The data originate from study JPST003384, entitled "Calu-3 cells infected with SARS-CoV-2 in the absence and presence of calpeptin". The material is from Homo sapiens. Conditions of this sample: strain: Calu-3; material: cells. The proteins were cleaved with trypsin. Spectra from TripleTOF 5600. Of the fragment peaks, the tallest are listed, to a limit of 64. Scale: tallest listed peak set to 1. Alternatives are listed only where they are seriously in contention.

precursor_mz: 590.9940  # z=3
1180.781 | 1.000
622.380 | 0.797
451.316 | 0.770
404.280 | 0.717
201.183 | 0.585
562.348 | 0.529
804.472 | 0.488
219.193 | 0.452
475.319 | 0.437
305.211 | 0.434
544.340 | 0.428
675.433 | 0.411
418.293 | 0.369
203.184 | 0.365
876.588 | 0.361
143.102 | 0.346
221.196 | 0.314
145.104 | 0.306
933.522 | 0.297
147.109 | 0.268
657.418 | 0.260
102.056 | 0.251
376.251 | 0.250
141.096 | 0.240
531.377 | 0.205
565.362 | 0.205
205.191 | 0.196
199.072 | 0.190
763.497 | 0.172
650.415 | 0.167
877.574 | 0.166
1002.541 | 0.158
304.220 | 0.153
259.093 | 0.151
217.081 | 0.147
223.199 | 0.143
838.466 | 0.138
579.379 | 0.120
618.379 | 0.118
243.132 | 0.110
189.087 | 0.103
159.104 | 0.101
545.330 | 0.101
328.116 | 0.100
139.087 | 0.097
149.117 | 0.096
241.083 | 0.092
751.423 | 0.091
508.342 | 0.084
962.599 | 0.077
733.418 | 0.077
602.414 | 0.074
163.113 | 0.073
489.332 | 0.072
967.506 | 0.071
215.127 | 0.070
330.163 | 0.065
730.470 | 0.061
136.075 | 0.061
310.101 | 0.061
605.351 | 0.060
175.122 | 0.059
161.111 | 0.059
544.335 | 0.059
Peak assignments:
451.32: y1 +K[iTRAQ8plex]
565.36: y2 +N
622.38: y3 +G
751.42: y4 +E
838.47: y5 +S
967.51: y6 +E
404.28: b1 +[iTRAQ8plex]-V
475.32: b2 +A
562.35: b3 +S
675.43: b4 +L
804.47: b5 +E
933.52: b6 +E
605.35: y3-NH3
733.42: y4-H2O
544.34: b3-H2O
657.42: b4-H2O
1002.54: b7-H2O
330.16: int(SLE)
102.06: Imm-E
305.21: tag ion
Leading candidate: [iTRAQ8plex]-VASLEESEGNK[iTRAQ8plex]
Conf.: 99%
PTMs: an iTRAQ 8-plex tag on the N-terminus and an iTRAQ 8-plex tag on K11 | Elemental formula: C61[13C]14H127N19[15N]2O27 | Error: -1.1 ppm | Bonds covered: 10 of 10 | Measured neutral mass: 1769.960 Da